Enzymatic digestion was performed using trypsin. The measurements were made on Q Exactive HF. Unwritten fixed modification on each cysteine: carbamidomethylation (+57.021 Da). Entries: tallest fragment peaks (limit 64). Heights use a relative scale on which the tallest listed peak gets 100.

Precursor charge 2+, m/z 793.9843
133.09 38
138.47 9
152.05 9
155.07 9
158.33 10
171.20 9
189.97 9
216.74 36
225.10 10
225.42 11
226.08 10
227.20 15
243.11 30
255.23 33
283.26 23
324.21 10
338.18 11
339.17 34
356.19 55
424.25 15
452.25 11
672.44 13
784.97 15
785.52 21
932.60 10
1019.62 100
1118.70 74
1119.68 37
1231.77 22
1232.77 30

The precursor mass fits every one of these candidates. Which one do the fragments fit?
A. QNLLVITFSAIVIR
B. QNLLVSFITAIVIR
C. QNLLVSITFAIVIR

Final answer: B, QNLLVSFITAIVIR. In terms of matched b and y ions, the counts are 5 for A, 8 for B and 6 for C.

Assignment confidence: confident
Labelled peaks: b2-H2O+ = 225.10 | b2-NH3+ = 226.08 | b2+ = 243.11 | b3-H2O+ = 338.18 | b3-NH3+ = 339.17 | b3+ = 356.19 | b4-NH3+ = 452.25 | y6+ = 672.44 | precursor-H2O++ = 784.97 | y7+ = 785.52 | y8+ = 932.60 | y9+ = 1019.62 | y10+ = 1118.70 | y11+ = 1231.77 | y11+ isotope = 1232.77